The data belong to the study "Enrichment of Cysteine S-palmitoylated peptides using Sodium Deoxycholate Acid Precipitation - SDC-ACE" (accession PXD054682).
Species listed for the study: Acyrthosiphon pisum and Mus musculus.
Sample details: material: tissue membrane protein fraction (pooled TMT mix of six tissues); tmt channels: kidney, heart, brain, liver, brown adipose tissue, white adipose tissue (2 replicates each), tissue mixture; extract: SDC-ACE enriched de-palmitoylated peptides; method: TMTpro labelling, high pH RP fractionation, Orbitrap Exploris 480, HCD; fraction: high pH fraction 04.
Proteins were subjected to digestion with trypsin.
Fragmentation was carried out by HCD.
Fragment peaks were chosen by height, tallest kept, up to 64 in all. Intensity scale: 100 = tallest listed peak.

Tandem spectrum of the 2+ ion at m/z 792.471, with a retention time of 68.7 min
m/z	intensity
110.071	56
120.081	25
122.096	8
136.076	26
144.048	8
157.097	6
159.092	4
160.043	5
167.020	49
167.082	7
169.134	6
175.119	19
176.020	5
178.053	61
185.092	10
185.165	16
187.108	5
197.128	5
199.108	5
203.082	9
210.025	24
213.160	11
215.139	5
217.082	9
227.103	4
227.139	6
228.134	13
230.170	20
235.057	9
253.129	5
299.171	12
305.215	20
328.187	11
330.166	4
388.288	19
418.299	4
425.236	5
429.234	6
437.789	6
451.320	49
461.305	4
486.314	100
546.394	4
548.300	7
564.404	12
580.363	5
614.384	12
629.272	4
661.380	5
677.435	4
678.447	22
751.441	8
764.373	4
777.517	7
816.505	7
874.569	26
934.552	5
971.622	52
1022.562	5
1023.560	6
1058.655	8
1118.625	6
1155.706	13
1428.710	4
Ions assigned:
- y1 +K[TMTpro], 451.320
- y2 +L, 564.404
- y3 +N, 678.447
- y4 +V, 777.517
- y5 +P, 874.569
- y6 +P, 971.622
- y6++, 486.314
- y7 +S, 1058.655
- y8 +P, 1155.706
- b2 +VL, 213.160
- b3 +D, 328.187
- b4 +T, 429.234
- y2-H2O, 546.394
- a2, 185.165
- int(LDT), 330.166
- cleaved tag, 305.215
Ranking:
#1 VLDTPSPPVNLK[TMTpro] - 99%
Bonds covered: 10 of 11
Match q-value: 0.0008
Residues the ladder does not order: V1-L2